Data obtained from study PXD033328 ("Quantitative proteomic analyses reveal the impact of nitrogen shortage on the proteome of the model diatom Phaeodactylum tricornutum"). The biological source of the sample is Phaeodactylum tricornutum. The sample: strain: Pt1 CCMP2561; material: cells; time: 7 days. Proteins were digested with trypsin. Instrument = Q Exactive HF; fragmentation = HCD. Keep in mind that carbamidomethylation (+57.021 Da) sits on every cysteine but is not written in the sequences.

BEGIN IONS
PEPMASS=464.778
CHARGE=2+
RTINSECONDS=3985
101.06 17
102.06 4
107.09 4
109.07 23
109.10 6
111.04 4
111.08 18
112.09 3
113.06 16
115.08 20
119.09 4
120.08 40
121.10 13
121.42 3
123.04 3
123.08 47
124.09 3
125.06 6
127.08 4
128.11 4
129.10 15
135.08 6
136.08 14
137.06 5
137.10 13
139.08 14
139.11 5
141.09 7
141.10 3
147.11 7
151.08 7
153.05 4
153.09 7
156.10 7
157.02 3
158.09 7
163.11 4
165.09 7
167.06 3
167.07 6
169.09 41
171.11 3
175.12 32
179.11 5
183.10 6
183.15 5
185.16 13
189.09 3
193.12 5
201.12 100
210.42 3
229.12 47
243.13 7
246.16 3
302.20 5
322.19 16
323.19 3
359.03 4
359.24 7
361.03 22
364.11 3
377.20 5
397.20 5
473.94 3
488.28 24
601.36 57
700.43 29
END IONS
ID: DLVLELAR
Certainty: 0.99
Modifications: none
Chemical formula: C41H73N11O13
Calculated mass: 927.5389 Da
Explained intensity: 37%
Protein: phosphoribosylaminoimidazolesuccinocarboxamide synthase (PHATRDRAFT_56630, B7FS23)
Position in protein: 521-528
Species: Phaeodactylum tricornutum
Precursor neutral mass: 927.541 Da
Order taken from the database: D1-L2
Explained peaks:
- immonium E, 102.06
- immonium R-NH3, 112.09
- y1-NH3, 158.09
- y1, 175.12
- a2, 201.12
- b2, 229.12
- y2, 246.16
- y3, 359.24
- y4, 488.28
- y5, 601.36
- y6, 700.43